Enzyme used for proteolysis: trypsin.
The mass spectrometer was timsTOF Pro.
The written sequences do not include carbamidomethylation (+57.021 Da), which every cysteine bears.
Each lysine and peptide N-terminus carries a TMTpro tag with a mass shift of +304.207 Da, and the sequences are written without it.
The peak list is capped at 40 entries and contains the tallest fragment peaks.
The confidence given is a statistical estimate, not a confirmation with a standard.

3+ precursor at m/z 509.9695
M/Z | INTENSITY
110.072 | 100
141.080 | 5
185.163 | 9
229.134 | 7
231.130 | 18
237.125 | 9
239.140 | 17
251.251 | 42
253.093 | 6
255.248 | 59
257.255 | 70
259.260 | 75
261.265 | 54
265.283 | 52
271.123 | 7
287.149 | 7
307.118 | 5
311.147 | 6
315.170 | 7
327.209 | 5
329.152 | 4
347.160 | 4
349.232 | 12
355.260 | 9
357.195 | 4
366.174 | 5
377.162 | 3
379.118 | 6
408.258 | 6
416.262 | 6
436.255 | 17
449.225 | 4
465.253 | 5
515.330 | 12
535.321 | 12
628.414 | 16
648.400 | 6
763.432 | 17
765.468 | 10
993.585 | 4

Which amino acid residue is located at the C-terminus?
Arginine (R).

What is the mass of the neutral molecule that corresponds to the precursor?
From (m/z − 1.00728) × 3 we get 1526.887 Da.

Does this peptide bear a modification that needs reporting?
Nope.

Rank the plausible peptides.
MVLDHLVIQR
Conf.: 99%

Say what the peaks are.
Imm-H (110.072) | internal LDH (366.174) | a(1) (408.258) | y(3) (416.262) | b(1) (436.255) | y(4) (515.330) | b(2) (535.321) | y(5) (628.414) | b(4) (763.432) | y(6) (765.468) | y(8) (993.585)

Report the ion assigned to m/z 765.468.
At m/z 765.468: y(6), corresponding to the last 6 residues (HLVIQR), charge 1+.

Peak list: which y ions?
y3, y4, y5, y6 and y8.